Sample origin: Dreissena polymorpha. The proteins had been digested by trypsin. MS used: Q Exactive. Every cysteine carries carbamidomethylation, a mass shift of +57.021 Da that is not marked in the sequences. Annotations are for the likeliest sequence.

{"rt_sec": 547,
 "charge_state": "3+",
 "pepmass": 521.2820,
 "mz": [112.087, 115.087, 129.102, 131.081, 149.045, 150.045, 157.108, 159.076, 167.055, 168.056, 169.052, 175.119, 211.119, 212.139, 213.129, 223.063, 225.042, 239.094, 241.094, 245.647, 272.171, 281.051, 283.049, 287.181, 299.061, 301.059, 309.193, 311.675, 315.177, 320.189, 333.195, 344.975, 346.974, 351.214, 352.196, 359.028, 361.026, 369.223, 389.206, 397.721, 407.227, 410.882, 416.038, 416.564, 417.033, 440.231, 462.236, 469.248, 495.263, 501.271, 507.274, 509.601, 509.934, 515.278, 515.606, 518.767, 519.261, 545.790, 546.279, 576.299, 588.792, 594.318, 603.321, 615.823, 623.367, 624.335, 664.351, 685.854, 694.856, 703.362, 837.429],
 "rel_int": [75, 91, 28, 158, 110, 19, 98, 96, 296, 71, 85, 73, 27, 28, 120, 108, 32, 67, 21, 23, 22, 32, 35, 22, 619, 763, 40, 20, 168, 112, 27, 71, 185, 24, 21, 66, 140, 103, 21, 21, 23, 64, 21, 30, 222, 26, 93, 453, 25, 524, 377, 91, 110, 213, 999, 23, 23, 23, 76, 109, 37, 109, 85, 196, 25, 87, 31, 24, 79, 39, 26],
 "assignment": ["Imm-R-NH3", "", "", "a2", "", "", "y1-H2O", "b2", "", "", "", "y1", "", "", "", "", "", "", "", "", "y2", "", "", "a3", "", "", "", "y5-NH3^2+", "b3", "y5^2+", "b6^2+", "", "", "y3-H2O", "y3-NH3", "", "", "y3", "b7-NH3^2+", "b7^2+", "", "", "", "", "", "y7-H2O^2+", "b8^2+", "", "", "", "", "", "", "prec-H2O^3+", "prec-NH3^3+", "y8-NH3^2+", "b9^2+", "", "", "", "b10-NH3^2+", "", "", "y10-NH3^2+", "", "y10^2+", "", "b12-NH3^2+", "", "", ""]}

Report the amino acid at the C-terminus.
Arginine, symbol R.

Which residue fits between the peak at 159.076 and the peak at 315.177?
A gap of 156.101 fits arginine (R), residue mass 156.101.

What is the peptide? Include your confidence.
SARPPREENRPPR
How sure: 0.99

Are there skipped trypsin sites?
The enzyme failed to cut after R6, giving a count of 1.

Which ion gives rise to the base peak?
m/z 515.606 is labelled prec-NH3^3+, which refers to the whole peptide after loss of ammonia.

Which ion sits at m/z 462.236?
Peak at m/z 462.236, assigned b8^2+: the first 8 residues (SARPPREE), charge 2+.

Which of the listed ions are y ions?
y1, y2, y3, y5 and y10.